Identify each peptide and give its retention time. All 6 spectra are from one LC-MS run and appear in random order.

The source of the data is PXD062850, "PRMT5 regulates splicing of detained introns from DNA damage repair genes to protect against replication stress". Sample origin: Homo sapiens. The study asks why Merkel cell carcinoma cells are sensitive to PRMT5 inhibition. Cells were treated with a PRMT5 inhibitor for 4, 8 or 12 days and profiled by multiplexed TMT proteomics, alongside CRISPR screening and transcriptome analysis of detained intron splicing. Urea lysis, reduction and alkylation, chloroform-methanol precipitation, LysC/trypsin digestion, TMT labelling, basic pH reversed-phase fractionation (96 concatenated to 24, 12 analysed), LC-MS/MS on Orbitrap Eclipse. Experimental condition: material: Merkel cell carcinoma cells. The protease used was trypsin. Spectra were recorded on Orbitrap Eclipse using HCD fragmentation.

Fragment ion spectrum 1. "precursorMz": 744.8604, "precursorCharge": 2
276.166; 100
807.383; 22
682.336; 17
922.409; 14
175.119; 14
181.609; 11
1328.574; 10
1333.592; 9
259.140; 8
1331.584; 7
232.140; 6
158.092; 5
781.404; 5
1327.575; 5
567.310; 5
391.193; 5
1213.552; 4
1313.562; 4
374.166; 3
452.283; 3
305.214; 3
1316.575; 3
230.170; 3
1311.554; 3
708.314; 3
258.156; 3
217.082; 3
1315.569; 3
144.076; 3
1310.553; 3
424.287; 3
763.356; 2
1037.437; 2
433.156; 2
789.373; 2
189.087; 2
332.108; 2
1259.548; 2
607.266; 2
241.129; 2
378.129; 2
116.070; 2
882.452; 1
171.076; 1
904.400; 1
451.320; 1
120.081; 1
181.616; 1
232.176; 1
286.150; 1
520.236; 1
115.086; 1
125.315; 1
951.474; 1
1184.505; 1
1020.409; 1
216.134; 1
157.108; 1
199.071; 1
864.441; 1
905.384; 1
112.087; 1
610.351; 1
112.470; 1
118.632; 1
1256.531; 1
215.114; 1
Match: [+304.2071]-FDDVTSEDTR (very strong, 99%)
Assignments:
175.119,y1+
276.166,y2+
391.193,y3+
520.236,y4+
607.266,y5+
708.314,y6+
807.383,y7+
922.409,y8+
1037.437,y9+
452.283,b1+
567.310,b2+
682.336,b3+
781.404,b4+
882.452,b5+
1213.552,b8+
157.108,y1-H2O+
158.092,y1-NH3+
258.156,y2-H2O+
259.140,y2-NH3+
374.166,y3-NH3+
789.373,y7-H2O+
904.400,y8-H2O+
905.384,y8-NH3+
1020.409,y9-NH3+
864.441,b5-H2O+
951.474,b6-H2O+
424.287,a1+
171.076,internal TS-H2O
189.087,internal TS
199.071,internal SE-H2O
217.082,internal SE
332.108,internal SED
433.156,internal TSED
112.087,imm. R-NH3
120.081,imm. F
305.214,cleaved tag
tR = 16.8 min

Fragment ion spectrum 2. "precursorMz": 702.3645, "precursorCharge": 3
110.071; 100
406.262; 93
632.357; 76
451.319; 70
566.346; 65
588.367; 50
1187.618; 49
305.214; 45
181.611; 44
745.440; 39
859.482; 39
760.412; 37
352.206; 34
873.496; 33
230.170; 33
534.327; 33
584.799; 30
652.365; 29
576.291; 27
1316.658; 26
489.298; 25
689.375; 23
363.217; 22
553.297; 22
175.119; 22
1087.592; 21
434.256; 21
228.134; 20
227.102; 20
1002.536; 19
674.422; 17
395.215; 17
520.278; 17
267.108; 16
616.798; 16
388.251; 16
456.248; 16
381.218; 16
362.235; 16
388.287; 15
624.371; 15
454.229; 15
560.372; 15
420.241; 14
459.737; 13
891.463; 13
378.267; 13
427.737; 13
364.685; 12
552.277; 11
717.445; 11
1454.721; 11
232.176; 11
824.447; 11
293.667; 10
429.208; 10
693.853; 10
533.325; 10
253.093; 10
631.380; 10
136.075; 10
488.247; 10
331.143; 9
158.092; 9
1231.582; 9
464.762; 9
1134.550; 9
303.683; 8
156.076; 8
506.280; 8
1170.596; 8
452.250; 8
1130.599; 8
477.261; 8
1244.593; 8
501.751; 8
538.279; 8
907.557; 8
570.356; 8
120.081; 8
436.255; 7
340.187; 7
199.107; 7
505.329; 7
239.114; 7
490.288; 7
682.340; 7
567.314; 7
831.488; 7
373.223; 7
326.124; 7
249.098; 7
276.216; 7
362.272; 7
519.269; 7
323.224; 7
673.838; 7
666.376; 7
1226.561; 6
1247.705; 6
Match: [+304.2071]-M[+15.9949]TVHEGQELALGC[+57.0215]LAR (very strong, 99%)
Assignments:
175.119,y1+
519.269,y4+
576.291,y5+
689.375,y6+
760.412,y7+
873.496,y8+
1002.536,y9+
1130.599,y10+
1187.618,y11+
1316.658,y12+
452.250,b1+
553.297,b2+
652.365,b3+
395.215,b4++
459.737,b5++
488.247,b6++
552.277,b7++
616.798,b8++
158.092,y1-NH3+
1170.596,y11-NH3+
489.298,b2-CH4SO+
588.367,b3-CH4SO+
624.371,a3+
331.143,internal LGC[+57.0215]
110.071,imm. H
305.214,cleaved tag
tR = 37.2 min

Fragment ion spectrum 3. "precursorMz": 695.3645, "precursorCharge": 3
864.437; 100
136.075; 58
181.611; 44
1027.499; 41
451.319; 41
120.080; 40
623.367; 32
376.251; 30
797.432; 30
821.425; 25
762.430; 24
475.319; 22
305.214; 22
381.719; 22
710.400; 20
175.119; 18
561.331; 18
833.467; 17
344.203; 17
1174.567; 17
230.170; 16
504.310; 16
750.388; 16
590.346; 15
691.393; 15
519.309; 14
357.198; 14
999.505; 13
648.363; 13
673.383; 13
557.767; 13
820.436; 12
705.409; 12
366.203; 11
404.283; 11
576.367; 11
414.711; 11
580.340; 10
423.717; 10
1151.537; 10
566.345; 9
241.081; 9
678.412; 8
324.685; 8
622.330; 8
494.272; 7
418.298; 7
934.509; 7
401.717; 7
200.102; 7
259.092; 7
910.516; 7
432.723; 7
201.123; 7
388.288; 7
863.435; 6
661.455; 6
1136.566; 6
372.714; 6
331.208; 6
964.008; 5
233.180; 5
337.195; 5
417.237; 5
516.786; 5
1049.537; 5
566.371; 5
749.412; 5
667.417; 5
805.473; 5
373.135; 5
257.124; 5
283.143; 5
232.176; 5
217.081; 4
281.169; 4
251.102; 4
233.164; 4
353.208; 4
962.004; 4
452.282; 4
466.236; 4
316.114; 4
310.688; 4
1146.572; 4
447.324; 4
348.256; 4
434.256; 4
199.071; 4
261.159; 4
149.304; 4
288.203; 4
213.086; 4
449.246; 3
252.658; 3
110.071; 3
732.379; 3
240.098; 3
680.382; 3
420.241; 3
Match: [+304.2071]-AQGSTDYFLSSGDK[+304.2071] (very strong, 99%)
Assignments:
451.319,y1+
566.345,y2+
623.367,y3+
710.400,y4+
797.432,y5+
910.516,y6+
376.251,b1+
504.310,b2+
561.331,b3+
648.363,b4+
749.412,b5+
864.437,b6+
1027.499,b7+
1174.567,b8+
732.379,b5-NH3+
348.256,a1+
999.505,a7+
1146.572,a8+
199.071,internal TD-H2O
201.123,internal LS
217.081,internal TD
233.164,internal FL-CO
261.159,internal FL
120.080,imm. F
136.075,imm. Y
305.214,cleaved tag
tR = 30.9 min

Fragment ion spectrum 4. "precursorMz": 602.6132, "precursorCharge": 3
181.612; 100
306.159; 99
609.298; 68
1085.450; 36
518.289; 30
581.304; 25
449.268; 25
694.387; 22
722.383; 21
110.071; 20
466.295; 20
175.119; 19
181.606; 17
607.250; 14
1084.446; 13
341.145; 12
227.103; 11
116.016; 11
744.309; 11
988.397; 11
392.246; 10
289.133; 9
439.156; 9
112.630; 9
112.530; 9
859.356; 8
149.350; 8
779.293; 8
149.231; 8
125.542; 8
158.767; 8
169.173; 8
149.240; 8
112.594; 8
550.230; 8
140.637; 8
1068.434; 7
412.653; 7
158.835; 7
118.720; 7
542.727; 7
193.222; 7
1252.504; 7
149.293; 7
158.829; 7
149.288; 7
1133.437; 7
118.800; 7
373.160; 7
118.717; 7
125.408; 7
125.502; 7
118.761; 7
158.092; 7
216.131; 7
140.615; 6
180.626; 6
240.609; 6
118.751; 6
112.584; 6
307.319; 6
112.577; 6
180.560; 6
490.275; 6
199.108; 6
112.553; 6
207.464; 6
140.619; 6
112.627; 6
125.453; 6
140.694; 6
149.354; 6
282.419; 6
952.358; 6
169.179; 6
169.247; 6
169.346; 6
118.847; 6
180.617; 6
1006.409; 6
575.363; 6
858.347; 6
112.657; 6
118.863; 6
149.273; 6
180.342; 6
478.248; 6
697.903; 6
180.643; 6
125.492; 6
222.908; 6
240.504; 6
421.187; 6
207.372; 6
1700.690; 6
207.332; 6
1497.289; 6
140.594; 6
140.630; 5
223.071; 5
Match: [+304.2071]-SGC[+57.0215]IPENHGEDMR (very strong, 99%)
Assignments:
175.119,y1+
306.159,y2+
421.187,y3+
550.230,y4+
607.250,y5+
744.309,y6+
858.347,y7+
1084.446,y9+
542.727,y9++
392.246,b1+
449.268,b2+
609.298,b3+
722.383,b4+
158.092,y1-NH3+
289.133,y2-NH3+
581.304,a3+
694.387,a4+
341.145,internal PEN
439.156,internal HGED
110.071,imm. H
tR = 9.5 min

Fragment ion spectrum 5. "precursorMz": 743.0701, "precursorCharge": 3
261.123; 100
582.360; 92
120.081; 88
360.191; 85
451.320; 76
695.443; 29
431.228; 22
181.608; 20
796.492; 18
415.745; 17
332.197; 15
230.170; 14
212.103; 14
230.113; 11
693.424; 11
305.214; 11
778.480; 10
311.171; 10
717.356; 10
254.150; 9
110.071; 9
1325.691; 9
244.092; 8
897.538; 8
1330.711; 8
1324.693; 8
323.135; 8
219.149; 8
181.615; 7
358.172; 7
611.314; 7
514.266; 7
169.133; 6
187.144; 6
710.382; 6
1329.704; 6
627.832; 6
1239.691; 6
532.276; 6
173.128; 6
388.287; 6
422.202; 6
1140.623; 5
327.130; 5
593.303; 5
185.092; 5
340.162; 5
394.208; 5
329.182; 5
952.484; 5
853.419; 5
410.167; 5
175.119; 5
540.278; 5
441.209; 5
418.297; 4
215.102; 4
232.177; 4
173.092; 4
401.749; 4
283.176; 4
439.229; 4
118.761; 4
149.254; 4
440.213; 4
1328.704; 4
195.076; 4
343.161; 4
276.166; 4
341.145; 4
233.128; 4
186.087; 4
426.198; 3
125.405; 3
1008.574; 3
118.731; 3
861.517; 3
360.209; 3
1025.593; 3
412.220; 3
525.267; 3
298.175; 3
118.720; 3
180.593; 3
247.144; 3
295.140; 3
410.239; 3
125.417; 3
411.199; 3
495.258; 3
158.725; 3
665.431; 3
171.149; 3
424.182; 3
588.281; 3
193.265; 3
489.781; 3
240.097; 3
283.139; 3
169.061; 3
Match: [+42.0106]-AFVATQGATVVDQTTLMK[+304.2071] (very strong, 99%)
Assignments:
451.320,y1+
582.360,y2+
695.443,y3+
796.492,y4+
897.538,y5+
1025.593,y6+
1140.623,y7+
1239.691,y8+
261.123,b2+
360.191,b3+
431.228,b4+
532.276,b5+
717.356,b7+
778.480,y4-H2O+
1008.574,y6-NH3+
514.266,b5-H2O+
233.128,a2+
332.197,a3+
173.092,internal AT
186.087,internal QG
212.103,internal TQ-H2O
215.102,internal VD
219.149,internal FV-CO
230.113,internal TQ
244.092,internal DQ
247.144,internal FV
329.182,internal GATV
343.161,internal VDQ
358.172,internal ATQG
120.081,imm. F
305.214,cleaved tag
tR = 64.2 min

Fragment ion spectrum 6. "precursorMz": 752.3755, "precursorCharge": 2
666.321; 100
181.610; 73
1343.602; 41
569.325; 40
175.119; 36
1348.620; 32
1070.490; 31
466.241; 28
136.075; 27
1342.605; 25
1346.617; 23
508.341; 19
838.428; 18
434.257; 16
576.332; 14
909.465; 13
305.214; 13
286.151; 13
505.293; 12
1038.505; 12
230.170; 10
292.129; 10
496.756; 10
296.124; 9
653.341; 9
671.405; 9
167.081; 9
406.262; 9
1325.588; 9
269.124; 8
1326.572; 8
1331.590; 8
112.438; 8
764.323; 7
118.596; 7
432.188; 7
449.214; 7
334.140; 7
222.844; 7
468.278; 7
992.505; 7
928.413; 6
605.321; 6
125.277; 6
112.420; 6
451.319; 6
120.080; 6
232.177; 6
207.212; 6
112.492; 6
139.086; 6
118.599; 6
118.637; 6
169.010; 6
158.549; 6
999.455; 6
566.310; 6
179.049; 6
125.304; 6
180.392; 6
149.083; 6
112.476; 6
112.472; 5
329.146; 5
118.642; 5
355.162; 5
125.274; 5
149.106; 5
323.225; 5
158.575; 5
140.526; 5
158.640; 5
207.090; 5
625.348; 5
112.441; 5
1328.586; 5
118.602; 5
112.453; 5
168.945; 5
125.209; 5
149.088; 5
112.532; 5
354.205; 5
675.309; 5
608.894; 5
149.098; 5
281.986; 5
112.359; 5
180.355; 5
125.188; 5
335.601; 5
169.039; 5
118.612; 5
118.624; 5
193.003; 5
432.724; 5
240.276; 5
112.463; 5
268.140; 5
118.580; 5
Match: [+304.2071]-EAAFDAEYQR (very strong, 99%)
Assignments:
175.119,y1+
466.241,y3+
666.321,y5+
928.413,y7+
999.455,y8+
1070.490,y9+
434.257,b1+
505.293,b2+
576.332,b3+
838.428,b5+
909.465,b6+
1038.505,b7+
286.151,y2-NH3+
449.214,y3-NH3+
764.323,y6-NH3+
406.262,a1+
334.140,internal AFD
120.080,imm. F
136.075,imm. Y
305.214,cleaved tag
tR = 16.6 min